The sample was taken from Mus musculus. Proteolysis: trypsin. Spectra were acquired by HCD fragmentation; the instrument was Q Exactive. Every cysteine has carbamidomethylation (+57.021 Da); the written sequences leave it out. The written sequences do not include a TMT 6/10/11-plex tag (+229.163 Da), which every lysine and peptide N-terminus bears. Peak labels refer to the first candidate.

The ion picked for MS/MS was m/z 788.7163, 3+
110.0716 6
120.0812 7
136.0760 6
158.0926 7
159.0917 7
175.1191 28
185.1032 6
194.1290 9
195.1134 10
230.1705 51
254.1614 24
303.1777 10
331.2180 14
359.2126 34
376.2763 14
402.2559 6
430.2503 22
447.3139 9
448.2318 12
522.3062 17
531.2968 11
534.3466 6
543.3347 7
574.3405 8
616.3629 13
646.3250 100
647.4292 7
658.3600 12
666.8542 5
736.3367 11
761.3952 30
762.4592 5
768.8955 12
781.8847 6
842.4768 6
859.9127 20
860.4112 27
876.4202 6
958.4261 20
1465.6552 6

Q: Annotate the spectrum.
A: 175.12 (y1+); 448.23 (y3+); 761.40 (y6+); 876.42 (y7+); 1465.66 (y12+); 859.91 (y14++); 359.21 (b1+); 430.25 (b2+); 531.30 (b3+); 646.33 (b4+); 158.09 (y1-NH3+); 331.22 (a1+); 402.26 (a2+); 254.16 (int. PR); 136.08 (immonium Y); 159.09 (immonium W); 230.17 (whole tag); 860.41 (y14++ iso1)

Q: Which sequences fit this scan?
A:
1) EATDPRPYEAEN[+0.9840]AIESWR - 0.99

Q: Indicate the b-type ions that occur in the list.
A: b1, b2, b3 and b4.